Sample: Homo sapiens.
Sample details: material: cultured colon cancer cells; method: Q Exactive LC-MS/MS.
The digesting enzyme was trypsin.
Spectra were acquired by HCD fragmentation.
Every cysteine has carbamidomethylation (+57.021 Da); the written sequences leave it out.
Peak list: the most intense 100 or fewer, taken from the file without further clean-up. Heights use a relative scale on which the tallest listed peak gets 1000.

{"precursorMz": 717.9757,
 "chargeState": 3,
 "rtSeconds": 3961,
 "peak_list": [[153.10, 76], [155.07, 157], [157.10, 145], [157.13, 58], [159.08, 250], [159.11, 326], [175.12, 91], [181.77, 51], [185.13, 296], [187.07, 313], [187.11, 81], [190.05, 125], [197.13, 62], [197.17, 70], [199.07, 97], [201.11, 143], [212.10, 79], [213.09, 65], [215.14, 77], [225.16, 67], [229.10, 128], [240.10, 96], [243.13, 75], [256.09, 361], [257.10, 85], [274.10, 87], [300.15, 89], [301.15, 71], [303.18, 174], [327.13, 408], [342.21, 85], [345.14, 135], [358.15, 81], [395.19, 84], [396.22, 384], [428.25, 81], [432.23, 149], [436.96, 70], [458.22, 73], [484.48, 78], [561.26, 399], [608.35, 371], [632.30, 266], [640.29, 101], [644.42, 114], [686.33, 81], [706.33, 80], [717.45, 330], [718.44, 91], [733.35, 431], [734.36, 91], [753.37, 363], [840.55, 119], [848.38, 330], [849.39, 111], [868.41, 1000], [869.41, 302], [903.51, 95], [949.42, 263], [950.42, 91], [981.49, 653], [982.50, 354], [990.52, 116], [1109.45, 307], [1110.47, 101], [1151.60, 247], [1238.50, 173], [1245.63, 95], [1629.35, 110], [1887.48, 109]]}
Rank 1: DASALLDPMECTDTAEEQR, very strong
Calculated mass: 2150.9096 Da | Explained intensity: 36% | From protein: Mini-chromosome maintenance complex-binding protein (MCMBP, Q9BTE3) | Residues: 277-295 | Taxon: Homo sapiens | Neutral mass: 2150.905 Da | Stretches of unproven order: D1-A2, L6-D7, P8-M9
Marked peaks: 159.08 -> a2, 175.12 -> y1, 187.07 -> b2, 256.09 -> b3-H2O, 257.10 -> b3-H2O iso1, 274.10 -> b3, 303.18 -> y2, 327.13 -> b4-H2O, 345.14 -> b4, 432.23 -> y3, 458.22 -> b5, 561.26 -> y4, 632.30 -> y5, 686.33 -> b7, 733.35 -> y6, 848.38 -> y7, 849.39 -> y7 iso1, 949.42 -> y8, 950.42 -> y8 iso1, 1109.45 -> y9, 1238.50 -> y10